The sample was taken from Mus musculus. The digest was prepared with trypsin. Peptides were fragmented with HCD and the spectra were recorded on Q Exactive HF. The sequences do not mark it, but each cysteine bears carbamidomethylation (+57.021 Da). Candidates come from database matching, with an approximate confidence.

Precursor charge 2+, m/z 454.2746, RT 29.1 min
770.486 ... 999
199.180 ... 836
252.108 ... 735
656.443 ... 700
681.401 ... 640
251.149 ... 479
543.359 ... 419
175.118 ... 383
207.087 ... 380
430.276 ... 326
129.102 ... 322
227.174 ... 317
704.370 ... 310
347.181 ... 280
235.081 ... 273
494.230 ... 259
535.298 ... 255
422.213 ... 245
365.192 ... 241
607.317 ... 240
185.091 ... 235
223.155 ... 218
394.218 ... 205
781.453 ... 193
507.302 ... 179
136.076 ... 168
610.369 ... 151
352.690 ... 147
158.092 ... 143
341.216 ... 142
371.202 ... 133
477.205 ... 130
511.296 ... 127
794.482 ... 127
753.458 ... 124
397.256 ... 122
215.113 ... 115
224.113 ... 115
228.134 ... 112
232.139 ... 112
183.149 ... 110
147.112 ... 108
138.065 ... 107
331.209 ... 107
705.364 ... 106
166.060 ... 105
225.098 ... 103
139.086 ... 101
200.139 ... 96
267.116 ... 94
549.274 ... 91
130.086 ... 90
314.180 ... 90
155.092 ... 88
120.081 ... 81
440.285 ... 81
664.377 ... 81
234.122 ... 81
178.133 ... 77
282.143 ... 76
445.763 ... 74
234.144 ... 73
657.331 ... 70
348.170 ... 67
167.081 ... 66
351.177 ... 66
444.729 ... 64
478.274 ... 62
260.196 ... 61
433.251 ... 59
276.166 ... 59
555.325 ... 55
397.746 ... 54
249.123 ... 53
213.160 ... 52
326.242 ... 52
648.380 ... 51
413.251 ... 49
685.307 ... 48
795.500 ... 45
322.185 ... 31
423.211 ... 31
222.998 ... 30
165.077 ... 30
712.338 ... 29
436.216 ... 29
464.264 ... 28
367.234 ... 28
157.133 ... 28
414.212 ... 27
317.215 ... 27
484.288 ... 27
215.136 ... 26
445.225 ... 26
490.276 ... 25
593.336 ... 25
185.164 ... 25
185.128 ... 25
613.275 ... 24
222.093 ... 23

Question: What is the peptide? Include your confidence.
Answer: HNLIVVGR - 0.99

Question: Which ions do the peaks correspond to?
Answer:
770.49 y7
252.11 b2
656.44 y6
543.36 y5
175.12 y1
430.28 y4
347.18 b3-18
235.08 b2-17
365.19 b3
158.09 y1-17
341.22 internal-NLI
753.46 y7-17
215.11 y2-17
224.11 a2
232.14 y2
331.21 y3
314.18 y3-17
440.29 internal-NLIV
445.76 prec-17(2+)
478.27 b4
326.24 internal-LIV
413.25 y4-17
Probable co-eluting peptide: LLAVNHLK (2+, m/z 454.29): y1 147.11, b2 227.17, y2 260.20, y3 397.26, y4 511.30, y5 610.37, b6 648.38, y6 681.40, y7 794.48